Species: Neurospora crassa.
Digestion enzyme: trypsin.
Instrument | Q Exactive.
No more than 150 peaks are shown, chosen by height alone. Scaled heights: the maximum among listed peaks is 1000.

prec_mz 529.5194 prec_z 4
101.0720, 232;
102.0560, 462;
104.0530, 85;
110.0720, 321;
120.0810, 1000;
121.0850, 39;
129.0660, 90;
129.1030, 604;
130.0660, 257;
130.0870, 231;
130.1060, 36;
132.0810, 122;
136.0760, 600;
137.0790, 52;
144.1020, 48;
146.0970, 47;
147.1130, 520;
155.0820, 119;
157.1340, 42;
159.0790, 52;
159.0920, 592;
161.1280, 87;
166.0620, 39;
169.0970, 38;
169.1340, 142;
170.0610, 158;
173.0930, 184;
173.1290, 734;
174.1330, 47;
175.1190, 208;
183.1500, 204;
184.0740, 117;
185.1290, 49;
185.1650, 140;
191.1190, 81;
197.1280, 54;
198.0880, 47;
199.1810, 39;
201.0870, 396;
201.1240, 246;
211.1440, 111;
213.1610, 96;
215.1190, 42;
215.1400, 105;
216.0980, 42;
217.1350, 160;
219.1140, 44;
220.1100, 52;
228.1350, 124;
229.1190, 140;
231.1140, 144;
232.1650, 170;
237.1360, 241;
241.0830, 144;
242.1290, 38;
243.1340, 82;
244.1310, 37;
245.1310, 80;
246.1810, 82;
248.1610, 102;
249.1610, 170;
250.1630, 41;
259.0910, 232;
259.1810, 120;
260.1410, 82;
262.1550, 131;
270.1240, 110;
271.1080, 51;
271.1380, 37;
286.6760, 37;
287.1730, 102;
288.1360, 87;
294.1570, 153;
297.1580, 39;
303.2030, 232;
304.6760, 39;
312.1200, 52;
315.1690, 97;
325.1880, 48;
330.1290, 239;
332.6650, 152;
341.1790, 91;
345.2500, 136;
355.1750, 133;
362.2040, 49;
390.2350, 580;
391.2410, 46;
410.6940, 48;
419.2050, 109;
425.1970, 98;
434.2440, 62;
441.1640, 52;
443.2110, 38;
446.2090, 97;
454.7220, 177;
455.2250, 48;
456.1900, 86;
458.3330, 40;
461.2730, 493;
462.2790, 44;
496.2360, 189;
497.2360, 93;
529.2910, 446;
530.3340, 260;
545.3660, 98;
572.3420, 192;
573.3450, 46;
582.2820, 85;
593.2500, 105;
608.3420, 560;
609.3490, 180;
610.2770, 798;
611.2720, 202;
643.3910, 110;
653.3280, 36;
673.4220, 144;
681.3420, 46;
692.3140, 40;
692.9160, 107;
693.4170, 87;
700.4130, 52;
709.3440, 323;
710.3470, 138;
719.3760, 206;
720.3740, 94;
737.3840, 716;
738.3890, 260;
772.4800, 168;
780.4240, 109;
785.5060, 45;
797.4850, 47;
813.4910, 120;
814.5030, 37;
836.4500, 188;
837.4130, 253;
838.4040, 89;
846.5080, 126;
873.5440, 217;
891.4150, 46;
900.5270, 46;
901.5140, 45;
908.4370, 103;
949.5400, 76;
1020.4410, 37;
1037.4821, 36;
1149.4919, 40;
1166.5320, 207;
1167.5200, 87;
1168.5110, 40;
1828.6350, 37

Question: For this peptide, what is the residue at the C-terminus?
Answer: K (lysine).

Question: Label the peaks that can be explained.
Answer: imm Q 101.0720 | imm E 102.0560 | imm M 104.0530 | imm H 110.0720 | imm F 120.0810 | imm F M+1 121.0850 | y1-H2O 129.1030 | y1-NH3 130.0870 | y1-H2O M+1 130.1060 | y1 147.1130 | int. AE-CO 173.0930 | int. LV-CO 185.1650 | int. FA-CO 191.1190 | int. ASG-H2O 198.0880 | int. AE 201.0870 | int. VE-CO 201.1240 | int. LV 213.1610 | int. EL-CO 215.1400 | int. ASG 216.0980 | int. FA 219.1140 | int. VQ 228.1350 | int. VE 229.1190 | b2 237.1360 | int. EE-H2O 241.0830 | int. EL 243.1340 | int. SGV 244.1310 | y2 246.1810 | int. EE 259.0910 | b3 294.1570 | y3 303.2030 | y6++ 304.6760 | int. AEE-H2O 312.1200 | int. ASGV 315.1690 | int. AEE 330.1290 | b7++ 355.1750 | y4 390.2350 | y4 M+1 391.2410 | b8-NH3++ 410.6940 | b8++ 419.2050 | b4 425.1970 | int. AEEL 443.2110 | b9-NH3++ 446.2090 | b9++ 454.7220 | b9++ M+1 455.2250 | y5 461.2730 | y5 M+1 462.2790 | b5 496.2360 | b5 M+1 497.2360 | a6 582.2820 | b6-NH3 593.2500 | y6 608.3420 | y6 M+1 609.3490 | b6 610.2770 | b7-NH3 692.3140 | b7 709.3440 | b7 M+1 710.3470 | y7-H2O 719.3760 | y7-H2O M+1 720.3740 | y7 737.3840 | y7 M+1 738.3890 | y8 836.4500 | b8 837.4130 | b9-NH3 891.4150 | b9 908.4370 | y9 949.5400 | b10 1037.4821 | b11-NH3 1149.4919 | b11 1166.5320

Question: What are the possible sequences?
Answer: VHGMANVQAEELVEFASGVK
Probability: 99%

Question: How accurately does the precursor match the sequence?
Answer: Calculation gives m/z 529.5189, hence an error of +0.9 ppm.

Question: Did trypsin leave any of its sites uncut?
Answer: None.